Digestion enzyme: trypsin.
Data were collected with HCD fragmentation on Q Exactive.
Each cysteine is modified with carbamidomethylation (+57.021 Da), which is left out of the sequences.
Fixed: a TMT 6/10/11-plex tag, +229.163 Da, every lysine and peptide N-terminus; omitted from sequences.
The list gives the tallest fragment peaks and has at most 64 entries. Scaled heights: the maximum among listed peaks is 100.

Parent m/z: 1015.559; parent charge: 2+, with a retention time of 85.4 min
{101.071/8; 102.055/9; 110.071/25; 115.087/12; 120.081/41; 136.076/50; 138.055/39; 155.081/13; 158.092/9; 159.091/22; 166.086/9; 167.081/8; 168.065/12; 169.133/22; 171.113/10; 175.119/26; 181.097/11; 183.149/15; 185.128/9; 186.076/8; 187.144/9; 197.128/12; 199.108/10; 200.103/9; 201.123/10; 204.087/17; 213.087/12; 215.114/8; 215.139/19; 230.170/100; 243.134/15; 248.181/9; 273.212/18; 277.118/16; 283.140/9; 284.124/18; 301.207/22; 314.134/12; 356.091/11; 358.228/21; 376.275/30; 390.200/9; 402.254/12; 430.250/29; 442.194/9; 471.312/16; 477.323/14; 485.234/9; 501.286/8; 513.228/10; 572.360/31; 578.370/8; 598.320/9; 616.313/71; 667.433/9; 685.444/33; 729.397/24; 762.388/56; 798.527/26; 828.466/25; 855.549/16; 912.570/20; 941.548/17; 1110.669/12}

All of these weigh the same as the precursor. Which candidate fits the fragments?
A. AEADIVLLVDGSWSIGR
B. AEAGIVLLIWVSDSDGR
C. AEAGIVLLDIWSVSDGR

A
Matching b and y ions: 9 for A, 4 for B and 4 for C.

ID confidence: confident
Assigned peaks:
175.119  y1
762.388  y7
301.207  b1
430.250  b2
501.286  b3
616.313  b4
729.397  b5
828.466  b6
941.548  b7
158.092  y1-NH3
215.114  y2-NH3
273.212  a1
402.254  a2
102.055  E immonium
159.091  W immonium
230.170  cleaved tag